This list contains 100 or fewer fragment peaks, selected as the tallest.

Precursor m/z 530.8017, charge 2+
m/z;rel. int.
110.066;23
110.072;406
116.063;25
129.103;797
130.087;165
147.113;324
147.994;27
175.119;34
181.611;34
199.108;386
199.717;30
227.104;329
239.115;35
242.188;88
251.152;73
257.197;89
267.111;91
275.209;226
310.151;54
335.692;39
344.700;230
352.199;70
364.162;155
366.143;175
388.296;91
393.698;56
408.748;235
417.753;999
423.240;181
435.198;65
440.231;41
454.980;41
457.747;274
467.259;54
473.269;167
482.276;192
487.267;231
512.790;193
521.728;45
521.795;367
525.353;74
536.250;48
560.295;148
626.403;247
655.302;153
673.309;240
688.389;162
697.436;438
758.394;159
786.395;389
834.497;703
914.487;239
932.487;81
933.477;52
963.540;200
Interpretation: PEHATHLKK, probability 0.99
Mods: none
Chemical formula: C47H77N15O13
Precursor mass error: +6.0 ppm
Matched intensity: 84%
Bond coverage: 8 of 8
Source protein: Serine/threonine-protein phosphatase 2A regulatory subunit B'' subunit alpha (PPP2R3A, Q06190)
Position in protein: 452-460
Protein's organism: Homo sapiens
Ions assigned: y1 +K 147.113, y2 +K 275.209, y3 +L 388.296, y4 +H 525.353, y5 +T 626.403, y6 +A 697.436, y7 +H 834.497, y7++ 417.753, y8 +E 963.540, y8++ 482.276, b2 +PE 227.104, b3 +H 364.162, b4 +A 435.198, b5 +T 536.250, b6 +H 673.309, b7 +L 786.395, b7++ 393.698, b8 +K 914.487, b8++ 457.747, y1-H2O 129.103, y1-NH3 130.087, y2-H2O 257.197, y7-H2O++ 408.748, y8-H2O++ 473.269, b6-H2O 655.302, a2 199.108, a7 758.394, precursor-H2O++ 521.795, internal TH 239.115, internal LK 242.188, internal HL 251.152, internal EH 267.111, internal HAT 310.151, internal THL 352.199, internal ATHL 423.240, imm H 110.072

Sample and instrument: The sample under study is from Homo sapiens. Precursors were fragmented using HCD.